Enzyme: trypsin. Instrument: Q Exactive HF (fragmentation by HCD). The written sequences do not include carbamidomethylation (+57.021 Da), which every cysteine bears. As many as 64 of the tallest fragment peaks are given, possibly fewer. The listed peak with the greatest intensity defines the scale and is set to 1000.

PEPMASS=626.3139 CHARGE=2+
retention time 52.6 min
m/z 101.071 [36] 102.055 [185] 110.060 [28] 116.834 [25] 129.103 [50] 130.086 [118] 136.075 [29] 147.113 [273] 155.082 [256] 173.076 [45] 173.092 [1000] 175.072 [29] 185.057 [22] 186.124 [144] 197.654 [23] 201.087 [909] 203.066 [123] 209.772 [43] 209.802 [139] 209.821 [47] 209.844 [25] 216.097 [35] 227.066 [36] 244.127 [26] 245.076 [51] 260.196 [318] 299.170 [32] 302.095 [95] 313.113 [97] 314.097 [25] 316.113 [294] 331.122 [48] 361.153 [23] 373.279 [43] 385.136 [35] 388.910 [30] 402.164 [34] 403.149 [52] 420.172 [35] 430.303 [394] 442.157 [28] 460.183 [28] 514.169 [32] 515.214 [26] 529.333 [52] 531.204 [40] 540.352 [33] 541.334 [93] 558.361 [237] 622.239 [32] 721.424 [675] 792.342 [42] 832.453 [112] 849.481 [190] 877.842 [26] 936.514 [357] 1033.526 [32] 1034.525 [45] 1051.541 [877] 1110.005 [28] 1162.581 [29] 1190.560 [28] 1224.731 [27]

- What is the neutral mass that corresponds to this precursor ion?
  Subtract 1.00728 from the m/z and multiply the result by 2: 1250.613 Da.

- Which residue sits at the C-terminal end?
  Lysine, K.

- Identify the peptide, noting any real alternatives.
  AEDSQYQGIIK
Match confidence: confident
Also possible: none

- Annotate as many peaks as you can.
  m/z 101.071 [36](immonium Q) 102.055 [185](immonium E) 110.060 [28](unassigned) 116.834 [25](unassigned) 129.103 [50](y1-H2O) 130.086 [118](y1-NH3) 136.075 [29](immonium Y) 147.113 [273](y1) 155.082 [256](unassigned) 173.076 [45](unassigned) 173.092 [1000](a2) 175.072 [29](int DS-CO) 185.057 [22](int DS-H2O) 186.124 [144](unassigned) 197.654 [23](unassigned) 201.087 [909](b2) 203.066 [123](int DS) 209.772 [43](unassigned) 209.802 [139](unassigned) 209.821 [47](unassigned) 209.844 [25](unassigned) 216.097 [35](int SQ) 227.066 [36](int ED-H2O) 244.127 [26](unassigned) 245.076 [51](int ED) 260.196 [318](y2) 299.170 [32](int QGI) 302.095 [95](unassigned) 313.113 [97](int DSQ-H2O) 314.097 [25](unassigned) 316.113 [294](b3) 331.122 [48](int DSQ) 361.153 [23](unassigned) 373.279 [43](y3) 385.136 [35](b4-H2O) 388.910 [30](unassigned) 402.164 [34](unassigned) 403.149 [52](b4) 420.172 [35](unassigned) 430.303 [394](y4) 442.157 [28](unassigned) 460.183 [28](unassigned) 514.169 [32](unassigned) 515.214 [26](unassigned) 529.333 [52](unassigned) 531.204 [40](b5) 540.352 [33](unassigned) 541.334 [93](y5-NH3) 558.361 [237](y5) 622.239 [32](unassigned) 721.424 [675](y6) 792.342 [42](unassigned) 832.453 [112](y7-NH3) 849.481 [190](y7) 877.842 [26](unassigned) 936.514 [357](y8) 1033.526 [32](y9-H2O) 1034.525 [45](unassigned) 1051.541 [877](y9) 1110.005 [28](unassigned) 1162.581 [29](y10-H2O) 1190.560 [28](unassigned) 1224.731 [27](unassigned)

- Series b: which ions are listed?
  b2, b3, b4 and b5.

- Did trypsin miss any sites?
  Missed cleavages: none.

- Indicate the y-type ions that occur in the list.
  y1, y2, y3, y4, y5, y6, y7, y8 and y9.